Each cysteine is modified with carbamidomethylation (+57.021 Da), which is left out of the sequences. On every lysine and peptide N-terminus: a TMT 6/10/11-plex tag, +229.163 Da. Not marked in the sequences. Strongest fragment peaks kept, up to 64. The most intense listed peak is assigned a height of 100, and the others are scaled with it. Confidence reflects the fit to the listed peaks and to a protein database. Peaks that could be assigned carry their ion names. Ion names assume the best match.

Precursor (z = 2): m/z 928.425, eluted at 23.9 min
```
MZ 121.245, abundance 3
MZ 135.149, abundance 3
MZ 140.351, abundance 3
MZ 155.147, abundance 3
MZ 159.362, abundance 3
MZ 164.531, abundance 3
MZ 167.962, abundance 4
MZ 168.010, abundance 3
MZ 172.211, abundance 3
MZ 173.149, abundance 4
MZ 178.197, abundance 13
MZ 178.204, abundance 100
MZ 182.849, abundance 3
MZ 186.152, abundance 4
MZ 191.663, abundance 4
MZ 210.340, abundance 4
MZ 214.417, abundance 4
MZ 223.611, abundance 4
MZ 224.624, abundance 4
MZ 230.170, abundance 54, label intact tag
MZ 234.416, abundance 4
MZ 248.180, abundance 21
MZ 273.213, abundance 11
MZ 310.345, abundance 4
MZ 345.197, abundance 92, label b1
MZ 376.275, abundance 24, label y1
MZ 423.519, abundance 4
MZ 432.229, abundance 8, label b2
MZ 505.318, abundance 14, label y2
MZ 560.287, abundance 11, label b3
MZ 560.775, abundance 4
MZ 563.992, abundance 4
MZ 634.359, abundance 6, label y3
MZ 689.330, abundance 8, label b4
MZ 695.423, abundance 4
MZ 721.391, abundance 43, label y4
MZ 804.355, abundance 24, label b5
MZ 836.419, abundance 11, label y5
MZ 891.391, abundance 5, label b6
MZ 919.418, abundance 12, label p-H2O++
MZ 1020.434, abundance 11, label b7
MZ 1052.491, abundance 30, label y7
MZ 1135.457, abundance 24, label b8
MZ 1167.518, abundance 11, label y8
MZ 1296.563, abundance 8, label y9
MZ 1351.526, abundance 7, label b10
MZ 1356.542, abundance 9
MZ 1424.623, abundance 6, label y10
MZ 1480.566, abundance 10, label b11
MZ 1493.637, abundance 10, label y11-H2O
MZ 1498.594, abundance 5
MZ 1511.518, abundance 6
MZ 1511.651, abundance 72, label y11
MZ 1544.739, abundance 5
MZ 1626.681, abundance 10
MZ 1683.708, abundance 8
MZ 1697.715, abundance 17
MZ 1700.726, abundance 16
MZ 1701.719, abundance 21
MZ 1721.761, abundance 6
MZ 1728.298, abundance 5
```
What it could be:
  N[Deamidated]SQEDSEDSEEK	99%
Molecular formula: C68[13C]8H120N16[15N]2O35
Monoisotopic mass: 1854.8373 Da
Intensity explained: 60%
Cleavages seen: 11 of 11
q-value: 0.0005
From protein: Nuclear ubiquitous casein and cyclin-dependent kinase substrate 1 (Nucks1, Q80XU3)
Taxon: Mus musculus
Measured neutral mass: 1854.835 Da
Residues whose order the peaks leave open: none

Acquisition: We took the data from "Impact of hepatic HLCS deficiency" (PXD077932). The material is from Mus musculus. Experimental condition: run type: fraction series; material: liver; genotype: Hlcs floxed; time: 24 h fasted; tmt mix: eGFP-injected control and iCre-injected Hlcs liver knockout; fraction: 12. The proteins underwent trypsin digestion. MS/MS on Orbitrap Fusion Lumos, fragmentation by HCD.